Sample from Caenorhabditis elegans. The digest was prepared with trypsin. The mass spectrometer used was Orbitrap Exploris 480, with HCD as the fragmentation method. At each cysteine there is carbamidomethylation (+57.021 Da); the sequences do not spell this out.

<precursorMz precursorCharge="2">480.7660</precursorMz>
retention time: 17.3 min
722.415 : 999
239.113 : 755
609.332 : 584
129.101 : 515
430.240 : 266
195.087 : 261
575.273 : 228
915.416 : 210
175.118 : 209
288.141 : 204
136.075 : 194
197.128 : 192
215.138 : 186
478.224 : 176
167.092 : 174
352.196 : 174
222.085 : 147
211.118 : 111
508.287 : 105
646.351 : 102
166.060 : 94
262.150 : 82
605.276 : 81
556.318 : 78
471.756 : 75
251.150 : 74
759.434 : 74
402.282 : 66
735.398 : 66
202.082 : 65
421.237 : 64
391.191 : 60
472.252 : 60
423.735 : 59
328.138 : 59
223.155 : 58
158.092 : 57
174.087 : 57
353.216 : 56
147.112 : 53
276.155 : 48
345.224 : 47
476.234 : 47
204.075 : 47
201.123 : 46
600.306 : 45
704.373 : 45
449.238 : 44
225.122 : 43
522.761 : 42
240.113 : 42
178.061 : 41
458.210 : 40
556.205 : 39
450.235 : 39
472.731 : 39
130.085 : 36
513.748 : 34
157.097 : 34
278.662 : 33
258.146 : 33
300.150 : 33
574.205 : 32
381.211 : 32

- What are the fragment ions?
  175.118 -> y1+ | 345.224 -> y3+ | 508.287 -> y4+ | 609.332 -> y5+ | 722.415 -> y6+ | 430.240 -> y7++ | 239.113 -> b2+ | 352.196 -> b3+ | 158.092 -> y1-NH3+ | 421.237 -> y7-H2O++ | 211.118 -> a2+ | 471.756 -> precursor-H2O++ | 472.252 -> precursor-NH3++ | 197.128 -> LT-H2O internal | 215.138 -> LT internal | 223.155 -> HL-CO internal | 251.150 -> HL internal | 449.238 -> LTYA internal | 136.075 -> imm(Y)

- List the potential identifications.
  THLTYAVR [high]

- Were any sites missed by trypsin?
  None present.

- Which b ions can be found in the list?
  b2 and b3.